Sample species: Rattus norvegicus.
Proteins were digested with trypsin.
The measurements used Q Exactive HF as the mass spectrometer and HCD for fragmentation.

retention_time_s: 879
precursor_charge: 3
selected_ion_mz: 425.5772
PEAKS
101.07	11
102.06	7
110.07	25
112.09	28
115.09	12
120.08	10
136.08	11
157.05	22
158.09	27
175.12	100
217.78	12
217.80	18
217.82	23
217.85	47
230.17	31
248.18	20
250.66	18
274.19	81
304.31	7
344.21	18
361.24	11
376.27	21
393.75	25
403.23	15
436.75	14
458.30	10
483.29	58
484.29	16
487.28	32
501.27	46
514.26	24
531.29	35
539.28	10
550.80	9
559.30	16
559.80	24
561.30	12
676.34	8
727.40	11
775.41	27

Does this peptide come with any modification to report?
Yes, the following: a TMT 6/10/11-plex tag on the N-terminus.

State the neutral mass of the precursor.
Applying (m/z − 1.00728) × 3 yields 1273.710 Da.

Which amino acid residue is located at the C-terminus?
Arginine, i.e. R.

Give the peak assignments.
y1 (175.12), y2 (274.19), y3 (403.23), y4 (531.29), y6 (775.41), b1 (344.21), b2^2 (250.66), b5^2 (436.75), b6^2 (501.27), b7^2 (550.80), y1-NH3 (158.09), y4-NH3 (514.26), b2-NH3 (483.29), b4-NH3 (727.40), imm. Q (101.07), imm. E (102.06), imm. R-NH3 (112.09), imm. F (120.08), whole tag (230.17)

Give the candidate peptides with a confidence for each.
(+229.16)-NRPFQEVR
Confidence in the match: very strong

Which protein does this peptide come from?
Receptor (chemosensory) transporter protein 4 (Rtp4, A0ABK0KWB4), residues 212 to 219.

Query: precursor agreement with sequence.
Theory gives m/z 425.5771; the error is then +0.3 ppm.

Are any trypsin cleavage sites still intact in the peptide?
None present.

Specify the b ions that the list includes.
b1, b2, b5, b6 and b7.